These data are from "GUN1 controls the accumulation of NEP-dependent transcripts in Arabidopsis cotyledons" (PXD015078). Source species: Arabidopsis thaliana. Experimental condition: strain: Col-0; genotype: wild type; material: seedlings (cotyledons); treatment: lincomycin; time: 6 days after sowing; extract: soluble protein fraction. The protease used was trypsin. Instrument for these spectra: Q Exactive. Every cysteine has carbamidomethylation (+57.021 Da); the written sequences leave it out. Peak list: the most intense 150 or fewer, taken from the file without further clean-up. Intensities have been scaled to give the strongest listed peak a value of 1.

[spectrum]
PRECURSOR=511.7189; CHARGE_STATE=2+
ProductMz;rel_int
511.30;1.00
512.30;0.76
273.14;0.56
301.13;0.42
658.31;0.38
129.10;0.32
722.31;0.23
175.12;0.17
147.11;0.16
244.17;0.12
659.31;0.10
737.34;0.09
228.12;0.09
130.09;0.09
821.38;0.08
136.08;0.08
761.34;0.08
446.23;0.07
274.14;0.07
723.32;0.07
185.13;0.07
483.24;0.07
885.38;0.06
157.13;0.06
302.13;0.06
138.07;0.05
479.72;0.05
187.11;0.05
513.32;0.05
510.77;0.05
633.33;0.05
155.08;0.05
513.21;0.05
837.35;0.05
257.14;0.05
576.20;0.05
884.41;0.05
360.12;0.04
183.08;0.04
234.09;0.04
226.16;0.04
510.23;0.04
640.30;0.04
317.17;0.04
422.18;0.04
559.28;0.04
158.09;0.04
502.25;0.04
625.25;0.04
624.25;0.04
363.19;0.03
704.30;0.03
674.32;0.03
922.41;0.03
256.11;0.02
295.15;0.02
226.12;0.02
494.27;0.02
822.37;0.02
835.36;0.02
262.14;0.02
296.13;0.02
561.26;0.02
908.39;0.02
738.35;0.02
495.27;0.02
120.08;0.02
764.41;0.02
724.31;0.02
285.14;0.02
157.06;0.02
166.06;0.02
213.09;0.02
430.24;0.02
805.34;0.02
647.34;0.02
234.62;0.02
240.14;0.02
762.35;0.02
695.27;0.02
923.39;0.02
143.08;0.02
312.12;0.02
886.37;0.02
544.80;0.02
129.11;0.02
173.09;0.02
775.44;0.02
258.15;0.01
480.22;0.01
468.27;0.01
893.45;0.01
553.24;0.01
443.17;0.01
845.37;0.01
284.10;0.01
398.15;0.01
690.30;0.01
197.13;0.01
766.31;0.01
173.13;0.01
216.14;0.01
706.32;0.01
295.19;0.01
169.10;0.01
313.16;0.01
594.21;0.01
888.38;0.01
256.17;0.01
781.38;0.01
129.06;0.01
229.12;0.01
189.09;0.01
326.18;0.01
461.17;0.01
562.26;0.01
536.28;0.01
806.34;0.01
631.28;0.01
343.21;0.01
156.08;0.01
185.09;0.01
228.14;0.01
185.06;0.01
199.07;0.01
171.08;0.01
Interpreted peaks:
m/z 147.11: y(1)
m/z 262.14: y(2)
m/z 363.19: y(3)
m/z 625.25: y(5)
m/z 722.31: y(6)
m/z 885.38: y(7)
m/z 301.13: b(2)
m/z 129.10: y(1)-H2O
m/z 130.09: y(1)-NH3
m/z 446.23: y(4)-CH4SO
m/z 561.26: y(5)-CH4SO
m/z 658.31: y(6)-CH4SO
m/z 704.30: y(6)-H2O
m/z 821.38: y(7)-CH4SO
m/z 273.14: a(2)
m/z 479.72: parent-CH4SO++
m/z 360.12: int PDM[+15.9949]
m/z 461.17: int PDM[+15.9949]T
m/z 576.20: int PDM[+15.9949]TD
m/z 136.08: Y immonium
m/z 274.14: a(2) isotope
m/z 302.13: b(2) isotope
m/z 480.22: parent-CH4SO++ isotope
m/z 562.26: y(5)-CH4SO isotope
m/z 659.31: y(6)-CH4SO isotope
m/z 723.32: y(6) isotope
m/z 822.37: y(7)-CH4SO isotope
m/z 886.37: y(7) isotope
Sequence: HYPDM[+15.9949]TDK
ID confidence: 0.99
Chemical formula: C43H63N11O16S; Precursor mass error: +5.6 ppm